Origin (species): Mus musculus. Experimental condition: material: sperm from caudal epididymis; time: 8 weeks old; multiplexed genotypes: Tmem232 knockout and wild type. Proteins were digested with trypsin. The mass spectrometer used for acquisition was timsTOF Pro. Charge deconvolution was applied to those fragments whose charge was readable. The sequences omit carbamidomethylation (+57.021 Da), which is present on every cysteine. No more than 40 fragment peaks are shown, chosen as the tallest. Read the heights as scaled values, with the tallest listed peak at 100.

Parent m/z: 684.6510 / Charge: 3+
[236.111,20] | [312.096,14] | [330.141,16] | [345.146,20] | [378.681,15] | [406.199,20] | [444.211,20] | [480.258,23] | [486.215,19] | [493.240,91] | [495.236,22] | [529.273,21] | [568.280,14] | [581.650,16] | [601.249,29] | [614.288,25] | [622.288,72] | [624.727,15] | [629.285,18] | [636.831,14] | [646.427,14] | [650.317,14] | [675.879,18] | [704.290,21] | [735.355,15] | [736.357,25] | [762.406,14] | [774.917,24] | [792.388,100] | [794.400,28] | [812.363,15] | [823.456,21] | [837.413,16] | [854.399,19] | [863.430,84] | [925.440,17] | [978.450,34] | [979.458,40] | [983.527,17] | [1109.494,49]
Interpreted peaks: 493.240 is y4, 614.288 is int. PTWSAA, 622.288 is y5, 792.388 is y7, 854.399 is b8-18, 863.430 is y8, 925.440 is b9-18, 978.450 is y9, 979.458 is y9+i, 1109.494 is y10
Shortlist:
#1 TDLPTWSAAMDAGLESMQK (90%)
Modified residues: none | Error: -1.4 ppm | Matched intensity: 49% | From protein: Triokinase/FMN cyclase (Tkfc, Q8VC30) | Residues: 466-484 | Residues the ladder does not order: T1-A9, G13-L14, S16-K19